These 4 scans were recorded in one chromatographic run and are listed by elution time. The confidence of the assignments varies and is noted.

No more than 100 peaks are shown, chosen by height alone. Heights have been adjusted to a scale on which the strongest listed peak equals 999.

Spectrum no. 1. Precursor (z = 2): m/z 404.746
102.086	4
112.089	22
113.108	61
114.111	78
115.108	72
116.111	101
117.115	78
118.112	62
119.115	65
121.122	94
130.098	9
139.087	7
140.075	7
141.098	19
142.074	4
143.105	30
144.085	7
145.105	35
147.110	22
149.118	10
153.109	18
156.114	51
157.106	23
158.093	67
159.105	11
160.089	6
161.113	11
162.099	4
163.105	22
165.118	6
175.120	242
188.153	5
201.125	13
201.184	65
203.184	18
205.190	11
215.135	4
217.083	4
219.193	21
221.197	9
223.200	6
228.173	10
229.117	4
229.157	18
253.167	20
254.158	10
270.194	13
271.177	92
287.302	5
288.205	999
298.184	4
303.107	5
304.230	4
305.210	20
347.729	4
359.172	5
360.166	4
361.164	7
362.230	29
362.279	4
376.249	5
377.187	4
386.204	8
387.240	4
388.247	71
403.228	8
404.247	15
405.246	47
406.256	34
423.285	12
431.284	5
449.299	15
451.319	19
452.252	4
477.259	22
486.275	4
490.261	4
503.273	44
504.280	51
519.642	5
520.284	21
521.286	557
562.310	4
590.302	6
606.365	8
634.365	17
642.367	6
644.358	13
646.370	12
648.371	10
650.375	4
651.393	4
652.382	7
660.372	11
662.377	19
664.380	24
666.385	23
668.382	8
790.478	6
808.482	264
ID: unidentified
Observed mass: 807.477 Da

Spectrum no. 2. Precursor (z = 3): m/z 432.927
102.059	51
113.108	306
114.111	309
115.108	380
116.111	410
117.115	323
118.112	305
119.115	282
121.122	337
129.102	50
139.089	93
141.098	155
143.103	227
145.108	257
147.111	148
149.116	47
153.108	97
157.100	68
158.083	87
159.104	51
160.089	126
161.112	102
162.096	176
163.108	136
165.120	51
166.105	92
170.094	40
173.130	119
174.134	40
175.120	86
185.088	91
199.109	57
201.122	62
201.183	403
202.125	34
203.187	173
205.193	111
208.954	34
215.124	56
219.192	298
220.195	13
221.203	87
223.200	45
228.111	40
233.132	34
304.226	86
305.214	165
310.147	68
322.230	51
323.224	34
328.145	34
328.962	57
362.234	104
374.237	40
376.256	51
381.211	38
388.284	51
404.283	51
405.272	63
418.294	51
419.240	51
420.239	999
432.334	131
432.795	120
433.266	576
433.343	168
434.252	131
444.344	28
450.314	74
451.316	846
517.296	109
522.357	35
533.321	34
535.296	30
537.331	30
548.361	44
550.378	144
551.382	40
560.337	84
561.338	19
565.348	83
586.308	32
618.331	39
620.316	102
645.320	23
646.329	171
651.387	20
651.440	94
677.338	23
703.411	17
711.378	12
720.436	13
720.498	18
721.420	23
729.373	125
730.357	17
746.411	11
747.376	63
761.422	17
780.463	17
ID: unknown
Observed mass: 1295.759 Da

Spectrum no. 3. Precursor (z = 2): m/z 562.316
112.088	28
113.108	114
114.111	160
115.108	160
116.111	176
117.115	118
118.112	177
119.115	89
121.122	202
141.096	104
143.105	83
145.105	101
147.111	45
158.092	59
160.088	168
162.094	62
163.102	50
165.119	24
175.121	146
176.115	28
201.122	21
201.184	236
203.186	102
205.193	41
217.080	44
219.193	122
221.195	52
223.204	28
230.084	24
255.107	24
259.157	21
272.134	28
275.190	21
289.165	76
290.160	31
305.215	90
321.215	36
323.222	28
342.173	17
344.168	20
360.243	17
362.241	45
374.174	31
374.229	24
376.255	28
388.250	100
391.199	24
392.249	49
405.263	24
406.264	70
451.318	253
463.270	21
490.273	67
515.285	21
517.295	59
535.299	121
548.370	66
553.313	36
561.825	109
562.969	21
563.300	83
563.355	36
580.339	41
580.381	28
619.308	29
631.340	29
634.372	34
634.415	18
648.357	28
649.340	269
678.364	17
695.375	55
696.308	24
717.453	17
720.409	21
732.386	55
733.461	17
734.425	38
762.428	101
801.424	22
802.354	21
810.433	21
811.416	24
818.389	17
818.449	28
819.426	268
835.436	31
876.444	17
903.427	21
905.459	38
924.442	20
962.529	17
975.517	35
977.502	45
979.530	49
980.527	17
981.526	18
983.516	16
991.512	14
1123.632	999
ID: (itraq8)-SLEVSER [very low]; (itraq8)-SIEVSER [very low]
Leucine and isoleucine cannot be told apart here.
Observed mass: 1122.617 Da
Marked peaks under the best match: imm(R-NH3) = 112.088; tag reporter = 113.108; tag reporter = 114.111; tag reporter = 115.108; tag reporter = 116.111; tag reporter = 117.115; tag reporter = 118.112; tag reporter = 119.115; tag reporter = 121.122; y(1)-NH3 = 158.092; y(1) = 175.121; whole tag = 305.215; y(3)-NH3 = 374.174; y(3) = 391.199; b(1) = 392.249; y(4) = 490.273; precursor-H2O²⁺ = 553.313; y(5) = 619.308; b(3) = 634.372; y(6) = 732.386; precursor = 1123.632

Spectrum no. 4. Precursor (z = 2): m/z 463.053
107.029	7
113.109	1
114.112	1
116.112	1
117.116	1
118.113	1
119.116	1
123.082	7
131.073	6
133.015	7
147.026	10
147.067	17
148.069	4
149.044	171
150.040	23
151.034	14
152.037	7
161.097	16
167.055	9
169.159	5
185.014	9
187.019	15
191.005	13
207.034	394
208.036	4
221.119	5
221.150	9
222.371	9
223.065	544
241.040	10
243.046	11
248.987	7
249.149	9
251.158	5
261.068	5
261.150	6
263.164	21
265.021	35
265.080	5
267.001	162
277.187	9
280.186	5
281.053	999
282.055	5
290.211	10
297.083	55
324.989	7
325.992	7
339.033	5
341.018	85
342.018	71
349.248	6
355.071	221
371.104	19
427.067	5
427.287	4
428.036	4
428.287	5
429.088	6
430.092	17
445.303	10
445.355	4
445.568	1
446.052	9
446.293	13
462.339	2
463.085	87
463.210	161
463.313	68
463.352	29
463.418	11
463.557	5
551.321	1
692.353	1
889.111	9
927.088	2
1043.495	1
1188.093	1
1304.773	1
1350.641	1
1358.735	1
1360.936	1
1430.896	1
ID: no reliable match
Observed mass: 924.091 Da

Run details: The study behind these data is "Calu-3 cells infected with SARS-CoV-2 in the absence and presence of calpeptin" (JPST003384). Organism: Homo sapiens. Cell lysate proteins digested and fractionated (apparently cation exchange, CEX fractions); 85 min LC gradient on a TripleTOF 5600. Experimental condition: strain: Calu-3; material: cells. Cleavage enzyme: trypsin. Spectrometer: TripleTOF 5600.